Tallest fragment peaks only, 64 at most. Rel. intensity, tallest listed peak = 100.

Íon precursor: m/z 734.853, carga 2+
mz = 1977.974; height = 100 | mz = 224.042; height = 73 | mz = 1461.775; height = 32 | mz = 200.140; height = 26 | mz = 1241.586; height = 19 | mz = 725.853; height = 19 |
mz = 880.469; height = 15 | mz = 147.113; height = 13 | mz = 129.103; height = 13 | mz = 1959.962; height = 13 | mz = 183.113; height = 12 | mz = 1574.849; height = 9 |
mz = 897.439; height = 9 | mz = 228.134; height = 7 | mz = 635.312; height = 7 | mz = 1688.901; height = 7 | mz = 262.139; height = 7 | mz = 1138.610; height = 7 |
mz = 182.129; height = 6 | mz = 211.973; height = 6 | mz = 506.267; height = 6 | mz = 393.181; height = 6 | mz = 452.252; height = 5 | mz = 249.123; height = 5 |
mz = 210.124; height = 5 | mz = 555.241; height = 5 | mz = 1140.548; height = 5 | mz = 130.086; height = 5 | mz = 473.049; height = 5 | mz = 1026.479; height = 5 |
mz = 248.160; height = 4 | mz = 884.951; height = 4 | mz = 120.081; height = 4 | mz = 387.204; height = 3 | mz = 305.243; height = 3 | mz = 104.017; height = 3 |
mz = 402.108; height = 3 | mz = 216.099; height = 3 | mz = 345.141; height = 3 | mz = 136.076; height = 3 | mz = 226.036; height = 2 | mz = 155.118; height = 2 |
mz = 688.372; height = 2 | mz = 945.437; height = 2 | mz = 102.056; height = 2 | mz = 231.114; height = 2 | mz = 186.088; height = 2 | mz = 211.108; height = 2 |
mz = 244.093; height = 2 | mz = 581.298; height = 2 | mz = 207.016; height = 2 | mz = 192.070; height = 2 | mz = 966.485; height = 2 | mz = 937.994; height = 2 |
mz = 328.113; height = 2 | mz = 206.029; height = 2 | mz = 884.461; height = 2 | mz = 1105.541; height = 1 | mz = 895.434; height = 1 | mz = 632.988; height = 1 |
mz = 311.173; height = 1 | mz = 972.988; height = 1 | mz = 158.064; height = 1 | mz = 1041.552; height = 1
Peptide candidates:
* QVTNEYVELMDK | 0.99
Chemical formula: C63H101N15O23S
Monoisotopic mass: 1467.6915 Da
Share of listed intensity explained: 31%
Cleavages seen: 8 of 11
Protein's organism: Bacillus subtilis
Measured neutral mass: 1467.691 Da
Termini: one end was not made by the enzyme
Order not fixed by the main ion series: Q1-V2, T3-N4, Y6-V7
Fragment assignments:
mz = 1977.974; height = 100; label = ? | mz = 224.042; height = 73; label = ? | mz = 1461.775; height = 32; label = ? | mz = 200.140; height = 26; label = a2+ | mz = 1241.586; height = 19; label = y10+ | mz = 725.853; height = 19; label = p-H2O++ |
mz = 880.469; height = 15; label = ? | mz = 147.113; height = 13; label = y1+ | mz = 129.103; height = 13; label = y1-H2O+ | mz = 1959.962; height = 13; label = ? | mz = 183.113; height = 12; label = ? | mz = 1574.849; height = 9; label = ? |
mz = 897.439; height = 9; label = y7+ | mz = 228.134; height = 7; label = b2+ | mz = 635.312; height = 7; label = y5+ | mz = 1688.901; height = 7; label = ? | mz = 262.139; height = 7; label = y2+ | mz = 1138.610; height = 7; label = ? |
mz = 182.129; height = 6; label = ? | mz = 211.973; height = 6; label = ? | mz = 506.267; height = 6; label = y4+ | mz = 393.181; height = 6; label = y3+ | mz = 452.252; height = 5; label = ? | mz = 249.123; height = 5; label = ? |
mz = 210.124; height = 5; label = b2-H2O+ | mz = 555.241; height = 5; label = b5-NH3+ | mz = 1140.548; height = 5; label = ? | mz = 130.086; height = 5; label = y1-NH3+ | mz = 473.049; height = 5; label = ? | mz = 1026.479; height = 5; label = y8+ |
mz = 248.160; height = 4; label = ? | mz = 884.951; height = 4; label = ? | mz = 120.081; height = 4; label = ? | mz = 387.204; height = 3; label = ? | mz = 305.243; height = 3; label = ? | mz = 104.017; height = 3; label = ? |
mz = 402.108; height = 3; label = ? | mz = 216.099; height = 3; label = ? | mz = 345.141; height = 3; label = int. TNE | mz = 136.076; height = 3; label = imm(Y) | mz = 226.036; height = 2; label = ? | mz = 155.118; height = 2; label = ? |
mz = 688.372; height = 2; label = ? | mz = 945.437; height = 2; label = b8-H2O+ | mz = 102.056; height = 2; label = imm(E) | mz = 231.114; height = 2; label = ? | mz = 186.088; height = 2; label = ? | mz = 211.108; height = 2; label = b2-NH3+ |
mz = 244.093; height = 2; label = ? | mz = 581.298; height = 2; label = ? | mz = 207.016; height = 2; label = ? | mz = 192.070; height = 2; label = ? | mz = 966.485; height = 2; label = ? | mz = 937.994; height = 2; label = ? |
mz = 328.113; height = 2; label = ? | mz = 206.029; height = 2; label = ? | mz = 884.461; height = 2; label = ? | mz = 1105.541; height = 1; label = ? | mz = 895.434; height = 1; label = ? | mz = 632.988; height = 1; label = ? |
mz = 311.173; height = 1; label = b3-H2O+ | mz = 972.988; height = 1; label = ? | mz = 158.064; height = 1; label = ? | mz = 1041.552; height = 1; label = ?

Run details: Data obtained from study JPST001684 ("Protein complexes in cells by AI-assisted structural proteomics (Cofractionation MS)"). The sample was prepared from Bacillus subtilis subsp. subtilis str. 168. The sample: strain: 168. The peptides come from proteins digested with trypsin. Mass spectrometer: Q Exactive.